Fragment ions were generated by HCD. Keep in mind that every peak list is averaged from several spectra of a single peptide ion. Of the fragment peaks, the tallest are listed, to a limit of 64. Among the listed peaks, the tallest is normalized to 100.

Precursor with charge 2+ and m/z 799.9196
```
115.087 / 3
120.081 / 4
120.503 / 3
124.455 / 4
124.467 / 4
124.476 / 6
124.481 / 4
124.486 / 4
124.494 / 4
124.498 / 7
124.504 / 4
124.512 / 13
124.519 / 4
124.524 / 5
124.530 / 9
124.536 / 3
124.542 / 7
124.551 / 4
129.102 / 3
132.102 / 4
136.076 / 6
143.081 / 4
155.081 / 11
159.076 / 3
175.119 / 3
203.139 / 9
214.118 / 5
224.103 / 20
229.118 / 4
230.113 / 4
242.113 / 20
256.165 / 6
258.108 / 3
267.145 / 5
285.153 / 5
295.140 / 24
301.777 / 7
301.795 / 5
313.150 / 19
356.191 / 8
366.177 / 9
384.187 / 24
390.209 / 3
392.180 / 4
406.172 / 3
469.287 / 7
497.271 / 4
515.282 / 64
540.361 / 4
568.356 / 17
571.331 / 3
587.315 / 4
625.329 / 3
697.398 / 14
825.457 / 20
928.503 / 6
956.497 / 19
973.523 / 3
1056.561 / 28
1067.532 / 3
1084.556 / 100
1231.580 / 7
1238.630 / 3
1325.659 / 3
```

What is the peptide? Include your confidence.
RQALVEQMQPGSAAL - 99%

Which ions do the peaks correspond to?
115.087	AA-CO internal
132.102	y_1
143.081	AA internal
155.081	PG internal
159.076	SA internal
203.139	y_2
224.103	PGS-H2O internal
229.118	VE internal
230.113	SAA internal
242.113	PGS internal
256.165	y_3-H2O
258.108	EQ internal
313.150	PGSA internal
384.187	PGSAA internal
469.287	b_4
497.271	y_6-H2O
515.282	y_6
540.361	a_5
568.356	b_5
625.329	y_7-H2O
697.398	b_6
825.457	b_7
928.503	a_8
956.497	b_8
1056.561	a_9
1067.532	b_9-NH3
1084.556	b_9
1238.630	b_11
1325.659	b_12

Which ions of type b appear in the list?
b4, b5, b6, b7, b8, b9, b11 and b12.

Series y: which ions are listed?
y1, y2 and y6.

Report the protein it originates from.
Xaa-Pro aminopeptidase (pepP, P15034), residues 13 to 27.

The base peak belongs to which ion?
The ion b_9 accounts for m/z 1084.556: the first 9 residues (RQALVEQMQ), charge 1+.